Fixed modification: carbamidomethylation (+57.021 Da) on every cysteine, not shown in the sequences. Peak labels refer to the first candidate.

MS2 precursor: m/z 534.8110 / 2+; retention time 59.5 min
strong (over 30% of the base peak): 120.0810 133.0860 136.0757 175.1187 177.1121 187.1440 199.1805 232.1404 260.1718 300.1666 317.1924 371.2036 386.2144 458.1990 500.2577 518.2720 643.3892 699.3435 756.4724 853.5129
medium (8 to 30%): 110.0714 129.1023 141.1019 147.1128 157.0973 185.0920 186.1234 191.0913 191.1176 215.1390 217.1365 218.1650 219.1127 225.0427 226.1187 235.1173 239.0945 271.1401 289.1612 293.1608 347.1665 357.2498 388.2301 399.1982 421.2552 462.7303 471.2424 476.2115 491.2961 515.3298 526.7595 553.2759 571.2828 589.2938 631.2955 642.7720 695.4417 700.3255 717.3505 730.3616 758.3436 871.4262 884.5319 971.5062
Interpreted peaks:
y1	175.1187
y2	289.1612
y4	515.3298
y5	643.3892
y6	756.4724
y7	884.5319
y8++	491.2961
b2	185.0920
a2	157.0973
Best candidate: SPQLQLLNR (90%)
Modifications: none | Formula: C46H81N15O14 | Theoretical neutral mass: 1067.6087 Da | Precursor error: -1.2 ppm | Share of listed intensity explained: 14% | Cleavages seen: 7 of 8 | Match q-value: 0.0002 | Species: Phaffia rhodozyma | Observed mass: 1067.607 Da | Residues the ladder does not order: none

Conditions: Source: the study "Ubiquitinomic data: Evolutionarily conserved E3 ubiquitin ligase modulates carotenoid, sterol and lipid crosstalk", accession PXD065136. This sample is of Phaffia rhodozyma origin. Recorded for this sample: strain: CBS 6938; genotype: wild type; material: cells; time: 12 h culture; extract: K-ε-GG ubiquitin remnant peptide enrichment. enzyme=trypsin. Acquired on Q Exactive HF-X with HCD.